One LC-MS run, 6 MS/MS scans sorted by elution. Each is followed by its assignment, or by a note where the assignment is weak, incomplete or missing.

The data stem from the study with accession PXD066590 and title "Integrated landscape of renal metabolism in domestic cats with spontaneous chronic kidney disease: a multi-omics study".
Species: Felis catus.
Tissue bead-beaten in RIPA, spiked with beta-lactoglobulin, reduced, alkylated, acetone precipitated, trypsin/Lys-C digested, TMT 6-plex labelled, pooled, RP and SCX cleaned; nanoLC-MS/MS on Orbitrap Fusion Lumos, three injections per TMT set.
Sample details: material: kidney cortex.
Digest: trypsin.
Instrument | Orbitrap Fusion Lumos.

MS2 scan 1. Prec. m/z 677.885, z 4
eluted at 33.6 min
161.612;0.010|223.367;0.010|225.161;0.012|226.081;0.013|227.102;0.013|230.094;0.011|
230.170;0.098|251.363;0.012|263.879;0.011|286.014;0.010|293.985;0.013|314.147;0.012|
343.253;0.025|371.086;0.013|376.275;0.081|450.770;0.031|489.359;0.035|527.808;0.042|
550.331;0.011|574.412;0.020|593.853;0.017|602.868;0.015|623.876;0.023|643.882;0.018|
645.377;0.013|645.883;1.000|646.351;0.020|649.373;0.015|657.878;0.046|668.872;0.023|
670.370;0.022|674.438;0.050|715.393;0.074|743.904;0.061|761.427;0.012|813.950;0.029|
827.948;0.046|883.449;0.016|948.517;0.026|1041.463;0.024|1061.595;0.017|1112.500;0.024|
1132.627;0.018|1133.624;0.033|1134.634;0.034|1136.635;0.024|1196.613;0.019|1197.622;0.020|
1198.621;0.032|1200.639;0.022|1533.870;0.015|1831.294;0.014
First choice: [+229.1629]-K[+229.1629]QQQQSQN[+0.9840]GPAPGPEGQLK[+229.1629] - very likely, 90%
Species: Felis catus
Marked peaks:
161.612;0.010 unassigned|223.367;0.010 unassigned|225.161;0.012 unassigned|226.081;0.013 unassigned|227.102;0.013 unassigned|230.094;0.011 unassigned|
230.170;0.098 cleaved tag|251.363;0.012 unassigned|263.879;0.011 unassigned|286.014;0.010 unassigned|293.985;0.013 unassigned|314.147;0.012 unassigned|
343.253;0.025 unassigned|371.086;0.013 unassigned|376.275;0.081 y1|450.770;0.031 y6^2+|489.359;0.035 y2|527.808;0.042 y8^2+|
550.331;0.011 b5^2+|574.412;0.020 unassigned|593.853;0.017 b6^2+|602.868;0.015 unassigned|623.876;0.023 unassigned|643.882;0.018 unassigned|
645.377;0.013 unassigned|645.883;1.000 unassigned|646.351;0.020 unassigned|649.373;0.015 unassigned|657.878;0.046 b7^2+|668.872;0.023 unassigned|
670.370;0.022 unassigned|674.438;0.050 y4|715.393;0.074 b8^2+|743.904;0.061 b9^2+|761.427;0.012 unassigned|813.950;0.029 unassigned|
827.948;0.046 b11^2+|883.449;0.016 unassigned|948.517;0.026 unassigned|1041.463;0.024 unassigned|1061.595;0.017 unassigned|1112.500;0.024 unassigned|
1132.627;0.018 unassigned|1133.624;0.033 unassigned|1134.634;0.034 unassigned|1136.635;0.024 unassigned|1196.613;0.019 unassigned|1197.622;0.020 unassigned|
1198.621;0.032 unassigned|1200.639;0.022 unassigned|1533.870;0.015 unassigned|1831.294;0.014 unassigned

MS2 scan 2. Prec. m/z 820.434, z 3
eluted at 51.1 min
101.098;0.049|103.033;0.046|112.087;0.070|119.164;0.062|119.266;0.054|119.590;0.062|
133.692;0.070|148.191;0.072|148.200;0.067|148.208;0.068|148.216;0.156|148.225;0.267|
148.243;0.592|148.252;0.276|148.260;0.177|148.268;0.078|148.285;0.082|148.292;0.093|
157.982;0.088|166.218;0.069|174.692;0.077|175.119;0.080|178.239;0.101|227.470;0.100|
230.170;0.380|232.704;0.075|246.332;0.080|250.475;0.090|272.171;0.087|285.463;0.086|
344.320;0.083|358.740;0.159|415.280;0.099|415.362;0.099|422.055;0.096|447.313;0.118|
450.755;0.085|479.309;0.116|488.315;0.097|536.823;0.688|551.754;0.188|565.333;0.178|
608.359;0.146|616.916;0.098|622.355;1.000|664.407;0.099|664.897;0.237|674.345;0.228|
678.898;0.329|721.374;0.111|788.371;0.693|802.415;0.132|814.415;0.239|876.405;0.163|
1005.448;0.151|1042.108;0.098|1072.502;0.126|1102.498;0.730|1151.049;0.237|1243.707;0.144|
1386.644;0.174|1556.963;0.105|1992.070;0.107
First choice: [+229.1629]-K[+229.1629]EIQN[+0.9840]GNLPESDSESVPR at M+1 - very likely, 90%
Species: Felis catus
Marked peaks:
101.098;0.049 unassigned|103.033;0.046 unassigned|112.087;0.070 R-17 immonium|119.164;0.062 unassigned|119.266;0.054 unassigned|119.590;0.062 unassigned|
133.692;0.070 unassigned|148.191;0.072 unassigned|148.200;0.067 unassigned|148.208;0.068 unassigned|148.216;0.156 unassigned|148.225;0.267 unassigned|
148.243;0.592 unassigned|148.252;0.276 unassigned|148.260;0.177 unassigned|148.268;0.078 unassigned|148.285;0.082 unassigned|148.292;0.093 unassigned|
157.982;0.088 unassigned|166.218;0.069 unassigned|174.692;0.077 unassigned|175.119;0.080 y1|178.239;0.101 unassigned|227.470;0.100 unassigned|
230.170;0.380 cleaved tag|232.704;0.075 unassigned|246.332;0.080 unassigned|250.475;0.090 unassigned|272.171;0.087 y2|285.463;0.086 unassigned|
344.320;0.083 unassigned|358.740;0.159 b2^2+|415.280;0.099 b3^2+|415.362;0.099 unassigned|422.055;0.096 unassigned|447.313;0.118 unassigned|
450.755;0.085 unassigned|479.309;0.116 b4^2+|488.315;0.097 unassigned|536.823;0.688 b5^2+|551.754;0.188 y10^2+|565.333;0.178 b6^2+|
608.359;0.146 unassigned|616.916;0.098 unassigned|622.355;1.000 b7^2+|664.407;0.099 unassigned|664.897;0.237 unassigned|674.345;0.228 y6|
678.898;0.329 b8^2+|721.374;0.111 unassigned|788.371;0.693 unassigned|802.415;0.132 unassigned|814.415;0.239 p-17^3+|876.405;0.163 y8|
1005.448;0.151 y9|1042.108;0.098 unassigned|1072.502;0.126 unassigned|1102.498;0.730 y10|1151.049;0.237 unassigned|1243.707;0.144 b7|
1386.644;0.174 y13|1556.963;0.105 unassigned|1992.070;0.107 unassigned

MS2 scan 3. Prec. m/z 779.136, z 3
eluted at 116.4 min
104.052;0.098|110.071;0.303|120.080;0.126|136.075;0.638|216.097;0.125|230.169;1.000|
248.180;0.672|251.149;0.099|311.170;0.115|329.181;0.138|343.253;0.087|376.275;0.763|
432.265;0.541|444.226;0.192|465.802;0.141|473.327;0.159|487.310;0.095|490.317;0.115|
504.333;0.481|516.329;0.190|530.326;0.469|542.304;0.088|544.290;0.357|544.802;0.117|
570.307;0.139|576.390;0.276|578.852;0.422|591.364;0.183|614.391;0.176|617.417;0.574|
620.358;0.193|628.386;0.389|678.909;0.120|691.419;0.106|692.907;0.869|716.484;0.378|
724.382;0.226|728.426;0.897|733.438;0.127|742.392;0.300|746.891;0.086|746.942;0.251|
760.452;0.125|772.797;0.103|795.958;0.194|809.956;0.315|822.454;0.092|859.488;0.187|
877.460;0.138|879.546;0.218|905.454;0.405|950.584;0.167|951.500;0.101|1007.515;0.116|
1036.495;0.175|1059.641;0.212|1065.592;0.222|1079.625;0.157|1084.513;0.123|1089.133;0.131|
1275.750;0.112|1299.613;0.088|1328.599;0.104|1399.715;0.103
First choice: [+229.1629]-LK[+229.1629]ETEPVEAYVLQK[+229.1629] at M+1 - near certain, 99%
Species: Felis catus
Marked peaks:
104.052;0.098 unassigned|110.071;0.303 unassigned|120.080;0.126 unassigned|136.075;0.638 Y immonium|216.097;0.125 unassigned|230.169;1.000 cleaved tag|
248.180;0.672 unassigned|251.149;0.099 unassigned|311.170;0.115 unassigned|329.181;0.138 unassigned|343.253;0.087 b1|376.275;0.763 y1|
432.265;0.541 unassigned|444.226;0.192 unassigned|465.802;0.141 b4^2+|473.327;0.159 unassigned|487.310;0.095 y2-17|490.317;0.115 unassigned|
504.333;0.481 y2|516.329;0.190 unassigned|530.326;0.469 b5^2+|542.304;0.088 unassigned|544.290;0.357 unassigned|544.802;0.117 unassigned|
570.307;0.139 unassigned|576.390;0.276 unassigned|578.852;0.422 b6^2+|591.364;0.183 unassigned|614.391;0.176 unassigned|617.417;0.574 y3|
620.358;0.193 unassigned|628.386;0.389 b7^2+|678.909;0.120 unassigned|691.419;0.106 unassigned|692.907;0.869 b8^2+|716.484;0.378 y4|
724.382;0.226 unassigned|728.426;0.897 b9^2+|733.438;0.127 unassigned|742.392;0.300 unassigned|746.891;0.086 unassigned|746.942;0.251 unassigned|
760.452;0.125 unassigned|772.797;0.103 p-18^3+|795.958;0.194 unassigned|809.956;0.315 b10^2+|822.454;0.092 unassigned|859.488;0.187 b11^2+|
877.460;0.138 unassigned|879.546;0.218 y5|905.454;0.405 unassigned|950.584;0.167 y6|951.500;0.101 unassigned|1007.515;0.116 unassigned|
1036.495;0.175 unassigned|1059.641;0.212 b5|1065.592;0.222 unassigned|1079.625;0.157 y7|1084.513;0.123 unassigned|1089.133;0.131 unassigned|
1275.750;0.112 y9|1299.613;0.088 unassigned|1328.599;0.104 unassigned|1399.715;0.103 unassigned

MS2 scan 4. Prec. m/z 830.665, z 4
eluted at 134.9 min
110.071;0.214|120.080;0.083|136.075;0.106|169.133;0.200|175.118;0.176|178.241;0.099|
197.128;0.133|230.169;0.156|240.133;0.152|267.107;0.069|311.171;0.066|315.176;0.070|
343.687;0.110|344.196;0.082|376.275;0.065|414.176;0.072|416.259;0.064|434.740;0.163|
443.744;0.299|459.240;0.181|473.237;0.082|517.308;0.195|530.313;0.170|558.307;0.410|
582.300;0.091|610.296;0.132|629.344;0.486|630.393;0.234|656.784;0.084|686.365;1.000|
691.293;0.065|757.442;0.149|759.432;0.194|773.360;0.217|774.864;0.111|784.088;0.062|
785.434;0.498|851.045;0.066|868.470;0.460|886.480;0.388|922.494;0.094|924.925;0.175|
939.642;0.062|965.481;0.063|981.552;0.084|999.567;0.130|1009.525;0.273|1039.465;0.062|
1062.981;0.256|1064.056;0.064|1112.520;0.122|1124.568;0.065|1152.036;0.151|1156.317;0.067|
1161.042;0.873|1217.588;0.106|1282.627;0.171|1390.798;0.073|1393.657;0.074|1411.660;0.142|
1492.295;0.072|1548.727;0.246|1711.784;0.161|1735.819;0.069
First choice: [+229.1629]-QAEAASVADM[+15.9949]LFRC[+57.0215]WRPSAAGDPESPPR at M+2 - toss-up, 55%
Marked peaks:
110.071;0.214 unassigned|120.080;0.083 F immonium|136.075;0.106 unassigned|169.133;0.200 unassigned|175.118;0.176 y1|178.241;0.099 unassigned|
197.128;0.133 unassigned|230.169;0.156 cleaved tag|240.133;0.152 unassigned|267.107;0.069 unassigned|311.171;0.066 unassigned|315.176;0.070 unassigned|
343.687;0.110 unassigned|344.196;0.082 unassigned|376.275;0.065 unassigned|414.176;0.072 unassigned|416.259;0.064 unassigned|434.740;0.163 unassigned|
443.744;0.299 unassigned|459.240;0.181 unassigned|473.237;0.082 unassigned|517.308;0.195 unassigned|530.313;0.170 a3|558.307;0.410 b3|
582.300;0.091 unassigned|610.296;0.132 unassigned|629.344;0.486 b4|630.393;0.234 unassigned|656.784;0.084 unassigned|686.365;1.000 unassigned|
691.293;0.065 unassigned|757.442;0.149 unassigned|759.432;0.194 unassigned|773.360;0.217 unassigned|774.864;0.111 unassigned|784.088;0.062 unassigned|
785.434;0.498 unassigned|851.045;0.066 unassigned|868.470;0.460 b7-18|886.480;0.388 b7|922.494;0.094 unassigned|924.925;0.175 unassigned|
939.642;0.062 unassigned|965.481;0.063 unassigned|981.552;0.084 unassigned|999.567;0.130 unassigned|1009.525;0.273 unassigned|1039.465;0.062 unassigned|
1062.981;0.256 unassigned|1064.056;0.064 unassigned|1112.520;0.122 unassigned|1124.568;0.065 unassigned|1152.036;0.151 unassigned|1156.317;0.067 unassigned|
1161.042;0.873 unassigned|1217.588;0.106 unassigned|1282.627;0.171 unassigned|1390.798;0.073 unassigned|1393.657;0.074 unassigned|1411.660;0.142 unassigned|
1492.295;0.072 unassigned|1548.727;0.246 unassigned|1711.784;0.161 unassigned|1735.819;0.069 unassigned

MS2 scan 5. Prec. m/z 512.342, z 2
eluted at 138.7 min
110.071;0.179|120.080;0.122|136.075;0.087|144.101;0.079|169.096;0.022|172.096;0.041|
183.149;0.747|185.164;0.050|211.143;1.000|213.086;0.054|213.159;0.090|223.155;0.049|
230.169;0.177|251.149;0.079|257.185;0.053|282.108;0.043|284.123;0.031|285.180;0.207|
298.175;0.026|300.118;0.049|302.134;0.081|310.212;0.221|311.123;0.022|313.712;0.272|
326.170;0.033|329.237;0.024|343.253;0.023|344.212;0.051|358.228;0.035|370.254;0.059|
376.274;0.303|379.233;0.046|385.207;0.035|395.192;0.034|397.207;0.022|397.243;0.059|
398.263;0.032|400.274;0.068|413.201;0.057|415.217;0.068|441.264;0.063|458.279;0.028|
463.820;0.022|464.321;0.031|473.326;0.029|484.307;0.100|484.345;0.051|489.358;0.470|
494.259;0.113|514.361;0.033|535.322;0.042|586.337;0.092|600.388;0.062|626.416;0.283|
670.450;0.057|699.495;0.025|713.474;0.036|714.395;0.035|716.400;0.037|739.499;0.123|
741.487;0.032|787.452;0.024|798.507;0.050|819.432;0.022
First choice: IPNPLLK[+229.1629] - very likely, 90%
Species: Felis catus
Marked peaks:
110.071;0.179 unassigned|120.080;0.122 unassigned|136.075;0.087 unassigned|144.101;0.079 unassigned|169.096;0.022 unassigned|172.096;0.041 unassigned|
183.149;0.747 a2|185.164;0.050 unassigned|211.143;1.000 b2|213.086;0.054 unassigned|213.159;0.090 unassigned|223.155;0.049 unassigned|
230.169;0.177 cleaved tag|251.149;0.079 unassigned|257.185;0.053 unassigned|282.108;0.043 unassigned|284.123;0.031 unassigned|285.180;0.207 unassigned|
298.175;0.026 unassigned|300.118;0.049 unassigned|302.134;0.081 unassigned|310.212;0.221 unassigned|311.123;0.022 unassigned|313.712;0.272 unassigned|
326.170;0.033 unassigned|329.237;0.024 unassigned|343.253;0.023 unassigned|344.212;0.051 unassigned|358.228;0.035 unassigned|370.254;0.059 unassigned|
376.274;0.303 y1|379.233;0.046 unassigned|385.207;0.035 unassigned|395.192;0.034 unassigned|397.207;0.022 unassigned|397.243;0.059 unassigned|
398.263;0.032 unassigned|400.274;0.068 unassigned|413.201;0.057 unassigned|415.217;0.068 unassigned|441.264;0.063 unassigned|458.279;0.028 unassigned|
463.820;0.022 unassigned|464.321;0.031 unassigned|473.326;0.029 unassigned|484.307;0.100 unassigned|484.345;0.051 unassigned|489.358;0.470 y2|
494.259;0.113 unassigned|514.361;0.033 unassigned|535.322;0.042 b5|586.337;0.092 unassigned|600.388;0.062 unassigned|626.416;0.283 unassigned|
670.450;0.057 unassigned|699.495;0.025 y4|713.474;0.036 unassigned|714.395;0.035 unassigned|716.400;0.037 unassigned|739.499;0.123 unassigned|
741.487;0.032 unassigned|787.452;0.024 unassigned|798.507;0.050 unassigned|819.432;0.022 unassigned

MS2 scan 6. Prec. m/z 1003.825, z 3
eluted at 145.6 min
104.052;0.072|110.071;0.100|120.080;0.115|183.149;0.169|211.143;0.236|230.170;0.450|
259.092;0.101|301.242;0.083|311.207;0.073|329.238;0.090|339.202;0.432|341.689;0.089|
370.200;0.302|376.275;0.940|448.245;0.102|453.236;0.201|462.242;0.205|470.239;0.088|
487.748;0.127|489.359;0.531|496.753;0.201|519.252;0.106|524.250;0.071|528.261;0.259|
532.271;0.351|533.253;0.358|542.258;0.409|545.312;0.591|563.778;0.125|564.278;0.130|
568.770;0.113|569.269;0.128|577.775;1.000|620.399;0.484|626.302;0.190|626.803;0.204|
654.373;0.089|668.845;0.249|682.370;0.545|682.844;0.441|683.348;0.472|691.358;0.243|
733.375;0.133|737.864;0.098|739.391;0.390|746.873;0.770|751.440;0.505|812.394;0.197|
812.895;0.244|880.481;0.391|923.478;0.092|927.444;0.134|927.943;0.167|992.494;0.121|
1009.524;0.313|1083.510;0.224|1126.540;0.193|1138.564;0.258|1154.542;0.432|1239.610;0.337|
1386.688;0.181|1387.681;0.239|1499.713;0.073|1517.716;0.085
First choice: [+229.1629]-VTDHGPSC[+57.0215]APLQMFTEEEMMIK[+229.1629] - near certain, 99%
Species: Felis catus
Marked peaks:
104.052;0.072 M immonium|110.071;0.100 H immonium|120.080;0.115 F immonium|183.149;0.169 internal-PL-28|211.143;0.236 internal-PL|230.170;0.450 cleaved tag|
259.092;0.101 internal-EE|301.242;0.083 a1|311.207;0.073 unassigned|329.238;0.090 b1|339.202;0.432 internal-PLQ|341.689;0.089 b4^2+|
370.200;0.302 b5^2+|376.275;0.940 y1|448.245;0.102 unassigned|453.236;0.201 b7-18^2+|462.242;0.205 b7^2+|470.239;0.088 internal-PLQM|
487.748;0.127 unassigned|489.359;0.531 y2|496.753;0.201 y6-17^2+|519.252;0.106 unassigned|524.250;0.071 unassigned|528.261;0.259 unassigned|
532.271;0.351 unassigned|533.253;0.358 b8-18^2+|542.258;0.409 b8^2+|545.312;0.591 b3|563.778;0.125 unassigned|564.278;0.130 unassigned|
568.770;0.113 b9-18^2+|569.269;0.128 b9-18^2+ M+1|577.775;1.000 b9^2+|620.399;0.484 y3|626.302;0.190 b10^2+|626.803;0.204 b10^2+ M+1|
654.373;0.089 a4|668.845;0.249 unassigned|682.370;0.545 b4|682.844;0.441 b11^2+|683.348;0.472 b11^2+ M+1|691.358;0.243 unassigned|
733.375;0.133 unassigned|737.864;0.098 b12-18^2+|739.391;0.390 b5|746.873;0.770 b12^2+|751.440;0.505 y4|812.394;0.197 b13^2+|
812.895;0.244 b13^2+ M+1|880.481;0.391 y5|923.478;0.092 b7|927.444;0.134 b15-18^2+|927.943;0.167 b15-17^2+|992.494;0.121 y6-17|
1009.524;0.313 y6|1083.510;0.224 b8|1126.540;0.193 unassigned|1138.564;0.258 y7|1154.542;0.432 b9|1239.610;0.337 y8|
1386.688;0.181 y9|1387.681;0.239 y9 M+1|1499.713;0.073 y10-18|1517.716;0.085 y10